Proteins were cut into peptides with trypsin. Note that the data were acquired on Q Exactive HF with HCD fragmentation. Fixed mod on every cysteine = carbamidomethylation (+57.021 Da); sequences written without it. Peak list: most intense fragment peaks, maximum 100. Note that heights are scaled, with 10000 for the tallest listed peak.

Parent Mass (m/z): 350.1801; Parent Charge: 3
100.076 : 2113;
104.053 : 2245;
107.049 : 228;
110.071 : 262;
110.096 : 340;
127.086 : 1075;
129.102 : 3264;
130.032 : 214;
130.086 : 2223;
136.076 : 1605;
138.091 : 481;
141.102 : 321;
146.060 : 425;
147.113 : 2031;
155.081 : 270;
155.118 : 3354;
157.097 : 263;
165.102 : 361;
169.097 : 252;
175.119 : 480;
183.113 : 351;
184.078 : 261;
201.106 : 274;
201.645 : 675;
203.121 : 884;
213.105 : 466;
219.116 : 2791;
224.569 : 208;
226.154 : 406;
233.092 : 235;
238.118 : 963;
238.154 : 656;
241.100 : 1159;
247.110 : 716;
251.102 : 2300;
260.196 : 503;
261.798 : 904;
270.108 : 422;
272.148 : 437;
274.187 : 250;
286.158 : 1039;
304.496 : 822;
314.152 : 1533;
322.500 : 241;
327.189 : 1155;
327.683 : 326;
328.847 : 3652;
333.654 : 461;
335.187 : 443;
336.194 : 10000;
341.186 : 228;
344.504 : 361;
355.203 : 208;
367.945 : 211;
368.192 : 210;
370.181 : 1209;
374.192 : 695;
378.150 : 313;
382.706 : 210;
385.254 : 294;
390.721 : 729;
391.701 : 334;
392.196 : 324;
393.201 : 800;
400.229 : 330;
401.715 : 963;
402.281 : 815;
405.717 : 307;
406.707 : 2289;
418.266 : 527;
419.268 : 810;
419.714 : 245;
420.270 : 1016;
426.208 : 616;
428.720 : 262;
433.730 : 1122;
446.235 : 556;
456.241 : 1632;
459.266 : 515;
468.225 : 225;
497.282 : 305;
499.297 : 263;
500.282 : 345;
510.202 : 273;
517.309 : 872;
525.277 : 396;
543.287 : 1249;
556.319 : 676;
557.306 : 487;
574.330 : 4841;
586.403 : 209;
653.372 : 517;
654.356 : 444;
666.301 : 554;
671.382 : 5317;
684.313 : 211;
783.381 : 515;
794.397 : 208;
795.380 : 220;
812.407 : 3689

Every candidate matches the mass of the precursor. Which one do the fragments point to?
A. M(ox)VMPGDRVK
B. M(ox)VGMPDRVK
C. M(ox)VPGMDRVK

Choice A, M(ox)VMPGDRVK.

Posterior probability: 0.98
Annotated peaks: {"147.113": "y1+", "402.281": "y3+", "201.645": "y3++", "517.309": "y4+", "574.330": "y5+", "671.382": "y6+", "336.194": "y6++", "401.715": "y7++", "247.110": "b2+", "378.150": "b3+", "129.102": "y1-H2O+", "130.086": "y1-NH3+", "385.254": "y3-NH3+", "499.297": "y4-H2O+", "500.282": "y4-NH3+", "556.319": "y5-H2O+", "557.306": "y5-NH3+", "653.372": "y6-H2O+", "654.356": "y6-NH3+", "327.189": "y6-H2O++", "327.683": "y6-NH3++", "393.201": "y7-NH3++", "183.113": "b2-CH4SO+", "314.152": "b3-CH4SO+", "468.225": "b5-CH4SO+", "219.116": "a2+", "328.847": "prec-CH4SO+++", "344.504": "prec-NH3+++", "127.086": "PG-CO internal", "155.081": "PG internal", "270.108": "PGD internal", "426.208": "PGDR internal", "525.277": "PGDRV internal", "104.053": "immonium M"}